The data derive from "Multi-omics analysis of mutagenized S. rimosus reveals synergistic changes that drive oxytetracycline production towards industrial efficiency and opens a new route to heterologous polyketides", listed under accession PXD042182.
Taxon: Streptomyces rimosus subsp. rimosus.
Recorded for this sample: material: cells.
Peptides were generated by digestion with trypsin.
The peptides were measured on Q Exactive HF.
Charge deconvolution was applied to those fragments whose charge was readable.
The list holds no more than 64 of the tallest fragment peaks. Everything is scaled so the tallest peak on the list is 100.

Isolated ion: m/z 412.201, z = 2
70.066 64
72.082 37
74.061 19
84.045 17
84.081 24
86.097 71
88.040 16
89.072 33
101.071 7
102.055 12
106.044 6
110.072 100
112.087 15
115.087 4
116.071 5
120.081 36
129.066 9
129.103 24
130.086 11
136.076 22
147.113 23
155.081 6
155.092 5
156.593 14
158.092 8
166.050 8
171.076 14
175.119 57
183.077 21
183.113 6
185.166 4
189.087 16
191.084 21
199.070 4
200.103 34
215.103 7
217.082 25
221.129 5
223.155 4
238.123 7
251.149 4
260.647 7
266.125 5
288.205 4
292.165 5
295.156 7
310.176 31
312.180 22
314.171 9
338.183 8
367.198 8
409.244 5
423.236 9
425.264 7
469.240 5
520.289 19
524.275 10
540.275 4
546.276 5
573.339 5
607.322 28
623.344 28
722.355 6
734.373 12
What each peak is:
175.12: y(1)
423.24: y(3)
520.29: y(4)
260.65: y(4)++
607.32: y(5)
722.36: y(6)
217.08: b(2)
158.09: y(1)-NH3
295.16: y(5)-H2O++
199.07: b(2)-H2O
74.06: a(1)
189.09: a(2)
70.07: Imm-P
88.04: Imm-D
112.09: Imm-R-NH3
120.08: Imm-F
Suggested sequence: TDSPTFR
Est. probability: 95%
Formula: C35H54N10O13
Matched intensity: 31%
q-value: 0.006
Precursor neutral mass: 822.387 Da